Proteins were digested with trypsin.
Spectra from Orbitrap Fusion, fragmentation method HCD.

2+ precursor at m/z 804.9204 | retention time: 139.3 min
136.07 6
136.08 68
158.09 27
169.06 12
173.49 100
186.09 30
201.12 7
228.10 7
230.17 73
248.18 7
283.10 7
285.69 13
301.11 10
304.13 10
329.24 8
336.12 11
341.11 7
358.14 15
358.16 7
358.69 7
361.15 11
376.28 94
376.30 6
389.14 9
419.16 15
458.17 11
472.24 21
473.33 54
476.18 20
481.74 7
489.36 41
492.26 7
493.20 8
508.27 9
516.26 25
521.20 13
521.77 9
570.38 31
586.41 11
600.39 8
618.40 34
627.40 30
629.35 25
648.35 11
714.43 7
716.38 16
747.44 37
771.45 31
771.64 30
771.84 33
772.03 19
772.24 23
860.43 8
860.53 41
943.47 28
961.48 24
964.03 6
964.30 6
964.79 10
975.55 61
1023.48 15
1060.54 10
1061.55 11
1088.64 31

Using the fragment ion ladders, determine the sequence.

The neutral mass of the precursor (m/z 804.9204, 2+) is 1607.826 Da.

y-ion series, C-terminus onward, starting at 19.018 (water plus a proton):
y1 376.28: +357.26 = K(+229.16)
y2 489.36: +113.08 = L/I
y3 618.40: +129.04 = E
y4 747.44: +129.04 = E
y5 860.53: +113.09 = L/I
y6 975.55: +115.02 = D
y7 1088.64: +113.09 = L/I
What remains between the final y ion and the whole peptide (MH+)? 520.19 = an open gap

Series: b; read from: N-terminus; start: a proton (1.007):
b2 186.09: +185.08 = possibly A + N, or G + Q (order not shown)
b3 301.11: +115.02 = D
b4 358.14: +57.03 = G
b5 521.20: +163.06 = Y

These steps get as far as <185.08>DGYLDLEELK[TMT6plex], leaving the gaps open. I and L are not distinguished.

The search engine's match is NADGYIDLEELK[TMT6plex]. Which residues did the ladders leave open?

Gap 185.08 -> NA (185.080)
Its calculated mass is 1607.825 Da, and the precursor gives 1607.826.

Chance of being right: 0.99
What each peak is:
136.08: immonium Y
158.09: a2
169.06: b2-NH3
186.09: b2
230.17: intact tag
283.10: b3-H2O
301.11: b3
336.12: int(DGY)
341.11: b4-NH3
358.14: b4
358.16: int(DLE)
376.28: y1
489.36: y2
493.20: a5
521.20: b5
600.39: y3-H2O
618.40: y3
747.44: y4
860.53: y5
975.55: y6
1088.64: y7